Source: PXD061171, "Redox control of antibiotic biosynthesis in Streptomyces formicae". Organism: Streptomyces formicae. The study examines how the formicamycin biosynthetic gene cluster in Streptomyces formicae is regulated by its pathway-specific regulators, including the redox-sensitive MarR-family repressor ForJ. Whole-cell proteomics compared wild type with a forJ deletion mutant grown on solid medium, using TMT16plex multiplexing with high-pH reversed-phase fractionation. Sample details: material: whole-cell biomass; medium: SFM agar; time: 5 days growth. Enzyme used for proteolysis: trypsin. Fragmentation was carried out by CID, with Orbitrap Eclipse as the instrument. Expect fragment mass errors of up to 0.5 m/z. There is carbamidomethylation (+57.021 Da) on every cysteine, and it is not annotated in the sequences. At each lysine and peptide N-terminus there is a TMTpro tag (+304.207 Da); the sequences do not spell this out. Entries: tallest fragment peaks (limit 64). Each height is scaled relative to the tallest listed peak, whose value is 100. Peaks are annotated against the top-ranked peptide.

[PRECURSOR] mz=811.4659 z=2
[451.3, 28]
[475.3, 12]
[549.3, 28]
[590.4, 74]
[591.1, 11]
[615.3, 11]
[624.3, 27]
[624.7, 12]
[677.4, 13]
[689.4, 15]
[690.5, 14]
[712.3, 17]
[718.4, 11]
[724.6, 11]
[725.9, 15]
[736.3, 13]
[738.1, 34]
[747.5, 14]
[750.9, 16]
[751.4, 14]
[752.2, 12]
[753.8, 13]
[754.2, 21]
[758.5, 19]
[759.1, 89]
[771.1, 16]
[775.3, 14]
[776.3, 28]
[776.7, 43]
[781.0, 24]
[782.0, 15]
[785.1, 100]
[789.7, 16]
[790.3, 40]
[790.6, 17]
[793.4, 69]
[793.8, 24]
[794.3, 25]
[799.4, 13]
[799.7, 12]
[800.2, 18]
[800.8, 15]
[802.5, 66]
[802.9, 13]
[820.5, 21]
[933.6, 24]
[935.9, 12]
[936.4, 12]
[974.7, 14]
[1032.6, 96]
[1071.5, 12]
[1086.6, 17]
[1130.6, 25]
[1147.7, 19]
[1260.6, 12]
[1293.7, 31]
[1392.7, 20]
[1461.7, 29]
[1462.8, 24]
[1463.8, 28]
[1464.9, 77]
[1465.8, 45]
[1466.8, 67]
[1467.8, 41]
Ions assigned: 475.3 [b2 or y4-NH3], 590.4 [b3], 689.4 [b4], 820.5 [y7], 933.6 [y8], 974.7 [a7], 1032.6 [y9], 1130.6 [b8 or y10-NH3], 1147.7 [y10], 1260.6 [y11], 1293.7 [b9]
Likeliest peptide: GIDVLSLQYPGR (99%)
Modifications: only the fixed ones; Formula: C67[13C]7H121N17[15N]2O21; Calculated monoisotopic mass: 1620.9160 Da; Explained intensity: 20%; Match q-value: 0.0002; Protein match: Thioesterase in siderophore biosynthesis gene cluster (KY5_7833c, A0A291QMA2); Position in protein: 49-60; Protein's organism: Streptomyces formicae